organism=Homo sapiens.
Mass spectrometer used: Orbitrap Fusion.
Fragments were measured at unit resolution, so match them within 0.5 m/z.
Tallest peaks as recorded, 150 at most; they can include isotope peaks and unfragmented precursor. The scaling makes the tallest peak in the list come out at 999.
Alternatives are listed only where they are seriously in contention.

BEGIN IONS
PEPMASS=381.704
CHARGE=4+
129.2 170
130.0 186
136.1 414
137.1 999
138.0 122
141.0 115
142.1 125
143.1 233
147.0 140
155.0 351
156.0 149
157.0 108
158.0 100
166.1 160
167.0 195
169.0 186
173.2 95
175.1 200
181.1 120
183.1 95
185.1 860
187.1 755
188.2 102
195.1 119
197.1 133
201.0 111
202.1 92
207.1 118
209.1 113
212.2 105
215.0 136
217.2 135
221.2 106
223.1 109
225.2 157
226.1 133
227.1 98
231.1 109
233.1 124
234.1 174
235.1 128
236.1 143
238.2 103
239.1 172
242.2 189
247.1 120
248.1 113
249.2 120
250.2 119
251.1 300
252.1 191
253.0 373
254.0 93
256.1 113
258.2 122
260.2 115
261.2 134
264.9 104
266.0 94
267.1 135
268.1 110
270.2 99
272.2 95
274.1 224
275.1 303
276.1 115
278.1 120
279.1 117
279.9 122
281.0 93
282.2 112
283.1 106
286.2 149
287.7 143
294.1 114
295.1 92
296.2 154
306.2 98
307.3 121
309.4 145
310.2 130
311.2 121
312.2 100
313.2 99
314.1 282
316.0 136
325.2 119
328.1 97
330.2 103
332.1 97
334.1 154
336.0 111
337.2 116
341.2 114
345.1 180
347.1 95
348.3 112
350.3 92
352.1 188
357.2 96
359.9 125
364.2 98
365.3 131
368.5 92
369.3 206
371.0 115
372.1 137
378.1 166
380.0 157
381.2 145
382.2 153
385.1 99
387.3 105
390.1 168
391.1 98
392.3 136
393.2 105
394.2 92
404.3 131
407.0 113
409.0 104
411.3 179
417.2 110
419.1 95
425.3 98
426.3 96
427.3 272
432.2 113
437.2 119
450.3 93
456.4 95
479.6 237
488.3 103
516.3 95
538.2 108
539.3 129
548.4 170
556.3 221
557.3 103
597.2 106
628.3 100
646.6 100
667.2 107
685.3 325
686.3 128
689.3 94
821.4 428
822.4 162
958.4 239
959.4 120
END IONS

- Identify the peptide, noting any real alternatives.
  - TLVDHHK[Label:13C(6)15N(2)]EELER[Label:13C(6)15N(4)] (0.99)

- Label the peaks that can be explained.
  185.1 y1, 187.1 a2, 197.1 b2-18, 286.2 a3, 314.1 y2 or b3, 427.3 y3, 556.3 y4, 557.3 y4 M+1, 685.3 y5, 686.3 y5 M+1, 821.4 y6, 822.4 y6 M+1, 958.4 y7, 959.4 y7 M+1

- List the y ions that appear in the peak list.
  y1, y3, y4, y5, y6 and y7.

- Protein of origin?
  Probable JmjC domain-containing histone demethylation protein 2C (JMJD1C, Q15652), residues 949 to 960.

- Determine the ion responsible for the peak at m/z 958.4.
  The signal at m/z 958.4 corresponds to y7, namely the last 7 residues (HKEELER), charge 1+.